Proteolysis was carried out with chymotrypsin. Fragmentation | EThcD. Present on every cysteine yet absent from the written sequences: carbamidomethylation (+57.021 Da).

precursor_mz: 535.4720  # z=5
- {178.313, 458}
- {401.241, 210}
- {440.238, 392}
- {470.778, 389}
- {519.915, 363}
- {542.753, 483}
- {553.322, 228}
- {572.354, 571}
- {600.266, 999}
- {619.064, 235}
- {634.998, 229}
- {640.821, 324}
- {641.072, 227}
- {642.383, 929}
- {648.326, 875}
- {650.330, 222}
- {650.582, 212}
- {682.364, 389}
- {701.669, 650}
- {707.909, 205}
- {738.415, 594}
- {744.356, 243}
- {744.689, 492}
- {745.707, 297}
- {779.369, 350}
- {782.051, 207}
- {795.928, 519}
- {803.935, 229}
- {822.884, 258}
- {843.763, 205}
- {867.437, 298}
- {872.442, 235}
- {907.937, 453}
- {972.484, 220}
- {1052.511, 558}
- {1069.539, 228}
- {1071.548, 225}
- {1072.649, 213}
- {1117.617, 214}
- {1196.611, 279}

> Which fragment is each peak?
440.238: c3 | 519.915: c13^3 | 542.753: c9^2 | 553.322: c4 | 572.354: z5 | 600.266: c10^2 | 648.326: c17^3 | 682.364: c5 | 701.669: c18^3 | 738.415: z13^2 | 744.356: c19^3 | 744.689: c19^3 isotope | 745.707: z20^3 | 779.369: c13^2 | 782.051: c20^3 | 795.928: z14^2 | 803.935: y14^2 | 822.884: c14^2 | 907.937: c16^2 | 1117.617: z10

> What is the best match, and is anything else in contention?
EHRLECGANDMKVSLGKCQLKSL, probability 99%

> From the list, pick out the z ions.
z5, z10, z13, z14 and z20.